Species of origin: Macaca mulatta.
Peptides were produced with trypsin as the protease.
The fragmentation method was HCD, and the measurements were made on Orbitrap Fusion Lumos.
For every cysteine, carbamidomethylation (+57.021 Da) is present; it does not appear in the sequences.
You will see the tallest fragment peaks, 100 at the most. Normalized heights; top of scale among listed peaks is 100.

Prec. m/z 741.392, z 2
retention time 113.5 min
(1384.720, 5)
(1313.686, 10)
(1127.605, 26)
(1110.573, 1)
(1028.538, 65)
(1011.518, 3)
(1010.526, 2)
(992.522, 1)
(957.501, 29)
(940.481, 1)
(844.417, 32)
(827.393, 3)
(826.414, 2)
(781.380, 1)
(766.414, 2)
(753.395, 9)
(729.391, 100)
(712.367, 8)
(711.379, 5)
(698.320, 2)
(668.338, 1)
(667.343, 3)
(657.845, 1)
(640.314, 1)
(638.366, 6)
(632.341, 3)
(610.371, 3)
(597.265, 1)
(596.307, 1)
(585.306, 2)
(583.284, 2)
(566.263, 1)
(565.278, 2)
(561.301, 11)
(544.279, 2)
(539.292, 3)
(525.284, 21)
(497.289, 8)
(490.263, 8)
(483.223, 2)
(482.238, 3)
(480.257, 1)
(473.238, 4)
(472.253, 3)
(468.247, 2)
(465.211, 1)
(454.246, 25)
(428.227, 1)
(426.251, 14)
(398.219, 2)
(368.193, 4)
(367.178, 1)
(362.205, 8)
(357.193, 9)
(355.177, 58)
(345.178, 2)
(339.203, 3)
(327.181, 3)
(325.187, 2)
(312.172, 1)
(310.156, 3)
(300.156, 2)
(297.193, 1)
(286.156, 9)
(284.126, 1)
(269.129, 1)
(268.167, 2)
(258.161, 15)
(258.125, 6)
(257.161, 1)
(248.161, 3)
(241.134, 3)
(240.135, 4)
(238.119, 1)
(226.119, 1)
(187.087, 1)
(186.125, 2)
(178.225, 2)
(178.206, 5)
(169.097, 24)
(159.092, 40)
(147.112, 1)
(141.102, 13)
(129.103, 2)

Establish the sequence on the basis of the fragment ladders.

With m/z 741.392 and charge 2+, the precursor has a neutral mass of 1480.769 Da.

y series, C-terminal residue first, counted from water plus a proton (19.018):
y1 147.112: +128.094 = K
y2 248.161: +101.049 = T
y3 362.205: +114.044 = N
y4 490.263: +128.058 = Q
y5 561.301: +71.038 = A
y6 632.341: +71.040 = A
y7 729.391: +97.050 = P
y8 844.417: +115.026 = D
y9 957.501: +113.084 = L/I
y10 1028.538: +71.037 = A
y11 1127.605: +99.067 = V
y12 1313.686: +186.081 = W
y13 1384.720: +71.034 = A
Last y -> MH+ (whole peptide): 97.06 = P

b series from the N-terminal end, starting value H+ (1.007):
b2 169.097: +168.090 = a gap that fits A + P (order open)
b3 355.177: +186.080 = W
b4 454.246: +99.069 = V
b5 525.284: +71.038 = A
b6 638.366: +113.082 = L/I
b7 753.395: +115.029 = D
b? 992.522: +239.127 = a stretch that the mass alone does not identify

Assigned peptide PAWVALDPAAQNTK, theoretical mass 1480.767 Da. Note that the steps do not separate L from I.

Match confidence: high
Matched peaks:
129.103: y1-H2O
141.102: a2
147.112: y1
159.092: immonium W
169.097: b2
240.135: internal PAA
248.161: y2
258.125: internal AW
258.161: internal WV-CO
284.126: internal DPA
286.156: internal WV
300.156: internal ALD
327.181: a3
345.178: y3-NH3
355.177: b3
357.193: internal AWV
362.205: y3
368.193: internal PAAQ
426.251: a4
428.227: internal AWVA
454.246: b4
472.253: y4-H2O
473.238: y4-NH3
482.238: internal PAAQN
490.263: y4
497.289: a5
525.284: b5
544.279: y5-NH3
561.301: y5
583.284: internal PAAQNT
610.371: a6
632.341: y6
638.366: b6
711.379: y7-H2O
712.367: y7-NH3
729.391: y7
753.395: b7
826.414: y8-H2O
827.393: y8-NH3
844.417: y8
940.481: y9-NH3
957.501: y9
992.522: b10
1010.526: y10-H2O
1011.518: y10-NH3
1028.538: y10
1110.573: y11-NH3
1127.605: y11
1313.686: y12
1384.720: y13